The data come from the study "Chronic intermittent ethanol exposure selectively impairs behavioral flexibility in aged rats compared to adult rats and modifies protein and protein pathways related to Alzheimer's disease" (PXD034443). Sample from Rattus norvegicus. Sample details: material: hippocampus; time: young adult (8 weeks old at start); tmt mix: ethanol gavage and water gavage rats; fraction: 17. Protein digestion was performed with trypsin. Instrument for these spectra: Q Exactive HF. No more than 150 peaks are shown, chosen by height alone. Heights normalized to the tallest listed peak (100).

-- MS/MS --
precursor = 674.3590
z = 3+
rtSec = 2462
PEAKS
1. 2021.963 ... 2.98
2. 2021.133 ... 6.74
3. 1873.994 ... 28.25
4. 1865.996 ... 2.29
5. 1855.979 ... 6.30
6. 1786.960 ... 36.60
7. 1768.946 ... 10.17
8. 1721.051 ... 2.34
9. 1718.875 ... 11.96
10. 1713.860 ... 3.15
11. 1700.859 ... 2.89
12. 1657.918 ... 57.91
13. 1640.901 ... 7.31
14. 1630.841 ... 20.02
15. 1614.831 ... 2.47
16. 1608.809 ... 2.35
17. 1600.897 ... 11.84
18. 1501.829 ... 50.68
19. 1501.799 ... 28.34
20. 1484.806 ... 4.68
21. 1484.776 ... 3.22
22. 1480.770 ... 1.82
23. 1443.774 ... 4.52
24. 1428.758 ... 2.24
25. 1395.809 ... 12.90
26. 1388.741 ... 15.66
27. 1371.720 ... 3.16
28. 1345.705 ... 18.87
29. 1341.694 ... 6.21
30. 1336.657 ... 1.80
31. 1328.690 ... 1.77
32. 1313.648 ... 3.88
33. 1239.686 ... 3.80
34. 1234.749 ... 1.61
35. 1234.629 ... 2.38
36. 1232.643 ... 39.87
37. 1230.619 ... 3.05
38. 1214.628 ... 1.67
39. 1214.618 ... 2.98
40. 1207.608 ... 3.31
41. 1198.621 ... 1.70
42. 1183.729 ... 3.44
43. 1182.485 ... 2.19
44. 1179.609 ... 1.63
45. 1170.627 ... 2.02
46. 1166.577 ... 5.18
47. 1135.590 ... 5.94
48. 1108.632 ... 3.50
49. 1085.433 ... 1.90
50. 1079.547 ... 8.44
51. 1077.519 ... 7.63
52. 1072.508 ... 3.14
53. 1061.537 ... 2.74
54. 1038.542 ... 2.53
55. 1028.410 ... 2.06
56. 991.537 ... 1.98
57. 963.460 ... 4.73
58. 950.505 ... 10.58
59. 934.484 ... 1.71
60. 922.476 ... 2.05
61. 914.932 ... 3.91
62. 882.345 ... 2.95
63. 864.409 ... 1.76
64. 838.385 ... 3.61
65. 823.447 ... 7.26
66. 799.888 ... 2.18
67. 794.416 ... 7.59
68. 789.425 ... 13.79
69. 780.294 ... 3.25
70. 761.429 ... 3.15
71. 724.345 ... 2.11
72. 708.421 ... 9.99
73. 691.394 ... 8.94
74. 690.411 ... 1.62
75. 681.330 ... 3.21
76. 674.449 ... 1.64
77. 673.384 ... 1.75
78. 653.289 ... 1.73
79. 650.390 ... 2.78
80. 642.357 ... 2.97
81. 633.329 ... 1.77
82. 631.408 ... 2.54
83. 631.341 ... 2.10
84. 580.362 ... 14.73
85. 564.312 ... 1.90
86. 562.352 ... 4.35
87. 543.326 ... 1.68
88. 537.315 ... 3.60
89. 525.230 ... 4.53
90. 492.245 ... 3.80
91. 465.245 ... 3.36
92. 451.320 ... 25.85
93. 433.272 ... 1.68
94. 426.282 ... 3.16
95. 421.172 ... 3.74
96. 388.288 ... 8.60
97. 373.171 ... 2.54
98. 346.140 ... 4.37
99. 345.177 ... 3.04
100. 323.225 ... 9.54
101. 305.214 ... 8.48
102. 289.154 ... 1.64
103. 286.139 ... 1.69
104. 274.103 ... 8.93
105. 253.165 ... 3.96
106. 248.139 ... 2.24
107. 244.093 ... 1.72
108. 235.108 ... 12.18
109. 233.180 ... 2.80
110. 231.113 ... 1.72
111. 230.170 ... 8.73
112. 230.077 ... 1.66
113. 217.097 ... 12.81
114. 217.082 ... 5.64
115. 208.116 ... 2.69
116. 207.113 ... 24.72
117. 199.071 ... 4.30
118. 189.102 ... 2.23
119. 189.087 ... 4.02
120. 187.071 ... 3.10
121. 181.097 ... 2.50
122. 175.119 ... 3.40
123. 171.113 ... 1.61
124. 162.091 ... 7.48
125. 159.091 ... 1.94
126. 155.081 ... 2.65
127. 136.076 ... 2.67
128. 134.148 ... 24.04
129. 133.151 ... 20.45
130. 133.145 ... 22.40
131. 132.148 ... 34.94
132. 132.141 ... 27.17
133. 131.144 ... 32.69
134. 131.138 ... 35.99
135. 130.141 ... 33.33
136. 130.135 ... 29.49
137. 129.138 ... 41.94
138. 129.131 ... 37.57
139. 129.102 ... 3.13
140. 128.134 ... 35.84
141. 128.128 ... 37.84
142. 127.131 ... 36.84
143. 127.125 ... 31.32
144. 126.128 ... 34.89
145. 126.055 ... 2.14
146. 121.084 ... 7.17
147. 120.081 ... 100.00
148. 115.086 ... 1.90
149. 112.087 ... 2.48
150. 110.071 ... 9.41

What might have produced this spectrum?
FSEGVLRPPSQDQEK(tmtpro)
Confidence in the match: almost certain

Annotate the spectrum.
112.087: immonium R-NH3 | 120.081: immonium F | 121.084: immonium F M+1 | 126.128: reporter | 127.125: reporter | 127.131: reporter | 128.128: reporter | 128.134: reporter | 129.131: reporter | 129.138: reporter | 130.135: reporter | 130.141: reporter | 131.138: reporter | 131.144: reporter | 132.141: reporter | 132.148: reporter | 133.145: reporter | 133.151: reporter | 134.148: reporter | 187.071: int EG | 189.087: int SE-CO | 199.071: int SE-H2O | 207.113: a2+ | 208.116: a2+ M+1 | 217.082: int SE | 217.097: b2-H2O+ | 235.108: b2+ | 244.093: int QD | 274.103: int SEG | 286.139: int EGV | 305.214: whole tag | 346.140: b3-H2O+ | 373.171: int SEGV | 421.172: b4+ | 426.282: int GVLR | 451.320: y1+ | 525.230: int PPSQD | 562.352: y2-H2O+ | 580.362: y2+ | 633.329: b6+ | 653.289: int PPSQDQ | 690.411: y3-H2O+ | 691.394: y3-NH3+ | 708.421: y3+ | 761.429: a7+ | 789.425: b7+ | 823.447: y4+ | 934.484: y5-NH3+ | 1038.542: y6+ | 1135.590: y7+ | 1170.627: a11+ | 1198.621: b11+ | 1214.628: y8-H2O+ | 1232.643: y8+ | 1313.648: b12+ | 1371.720: y9-NH3+ | 1388.741: y9+ | 1484.806: y10-NH3+ | 1501.829: y10+ | 1600.897: y11+ | 1640.901: y12-NH3+ | 1657.918: y12+ | 1768.946: y13-H2O+ | 1786.960: y13+ | 1855.979: y14-H2O+ | 1873.994: y14+

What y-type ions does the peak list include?
y1, y2, y3, y4, y6, y7, y8, y9, y10, y11, y12, y13 and y14.

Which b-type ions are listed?
b2, b4, b6, b7, b11 and b12.